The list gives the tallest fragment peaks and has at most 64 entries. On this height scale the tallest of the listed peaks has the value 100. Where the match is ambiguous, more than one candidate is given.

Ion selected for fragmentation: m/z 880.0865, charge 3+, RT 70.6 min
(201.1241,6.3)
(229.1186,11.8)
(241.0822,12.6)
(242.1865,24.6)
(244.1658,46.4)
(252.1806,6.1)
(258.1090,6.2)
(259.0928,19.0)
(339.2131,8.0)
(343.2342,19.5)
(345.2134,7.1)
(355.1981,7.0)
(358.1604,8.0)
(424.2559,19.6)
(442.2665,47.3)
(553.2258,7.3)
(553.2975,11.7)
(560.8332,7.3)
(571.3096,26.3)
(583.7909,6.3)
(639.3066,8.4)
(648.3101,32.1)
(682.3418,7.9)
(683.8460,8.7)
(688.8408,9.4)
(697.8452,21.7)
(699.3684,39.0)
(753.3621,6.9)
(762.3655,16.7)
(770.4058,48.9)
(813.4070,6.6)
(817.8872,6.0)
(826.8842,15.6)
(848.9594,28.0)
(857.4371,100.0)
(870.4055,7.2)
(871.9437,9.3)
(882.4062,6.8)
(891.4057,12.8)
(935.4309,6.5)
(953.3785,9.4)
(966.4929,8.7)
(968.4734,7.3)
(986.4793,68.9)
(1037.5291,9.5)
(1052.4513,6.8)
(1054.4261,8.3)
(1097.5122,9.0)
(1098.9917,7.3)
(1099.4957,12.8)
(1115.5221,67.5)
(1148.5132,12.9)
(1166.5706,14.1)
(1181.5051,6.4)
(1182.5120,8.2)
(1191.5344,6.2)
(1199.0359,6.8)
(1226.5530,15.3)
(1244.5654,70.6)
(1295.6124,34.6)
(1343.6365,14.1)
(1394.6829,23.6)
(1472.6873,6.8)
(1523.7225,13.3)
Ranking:
#1 IKTPPQDDAAEEVEEESAQEPTPK (99%)
Modified residues: none; Calculated mass: 2637.2294 Da; Mass error: +3.2 ppm; Share of listed intensity explained: 88%; Bonds covered: 16 of 23; Neutral mass: 2637.238 Da
Ion assignments: int. EV-CO = 201.1241, int. EV = 229.1186, int. EE-H2O = 241.0822, b2 = 242.1865, y2 = 244.1658, int. QE = 258.1090, int. EE = 259.0928, b3 = 343.2342, y3 = 345.2134, int. EEV = 358.1604, y4-H2O = 424.2559, y4 = 442.2665, int. PPQDD = 553.2258, y5-H2O = 553.2975, y5 = 571.3096, b11++ = 583.7909, b12-H2O++ = 639.3066, b12++ = 648.3101, y6-NH3 = 682.3418, b13-H2O++ = 688.8408, b13++ = 697.8452, y6 = 699.3684, b14-H2O++ = 753.3621, b14++ = 762.3655, y7 = 770.4058, b15-H2O++ = 817.8872, b15++ = 826.8842, y8 = 857.4371, b16-H2O++ = 882.4062, b16++ = 891.4057, b9 = 966.4929, y9-H2O = 968.4734, y9 = 986.4793, b10 = 1037.5291, y10-H2O = 1097.5122, b20++ = 1098.9917, b20++ isotope = 1099.4957, y10 = 1115.5221, y21++ = 1148.5132, b11 = 1166.5706, y22++ = 1199.0359, y11-H2O = 1226.5530, y11 = 1244.5654, b12 = 1295.6124, y12 = 1343.6365, b13 = 1394.6829, y13 = 1472.6873, b14 = 1523.7225

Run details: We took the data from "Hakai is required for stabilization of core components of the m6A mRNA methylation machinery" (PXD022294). The sample under study is from Drosophila melanogaster. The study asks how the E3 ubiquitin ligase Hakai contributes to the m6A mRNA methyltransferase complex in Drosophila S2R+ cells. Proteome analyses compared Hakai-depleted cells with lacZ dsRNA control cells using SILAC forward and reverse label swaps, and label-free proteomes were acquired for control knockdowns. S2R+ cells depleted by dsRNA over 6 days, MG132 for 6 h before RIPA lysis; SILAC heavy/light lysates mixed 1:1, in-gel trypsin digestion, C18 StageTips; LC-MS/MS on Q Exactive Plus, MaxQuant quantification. Recorded for this sample: strain: S2R+; material: cells; silac mix: Hakai knockdown (heavy) vs lacZ control knockdown (light), forward. The proteins were cleaved with trypsin. Acquisition: HCD on Q Exactive Plus.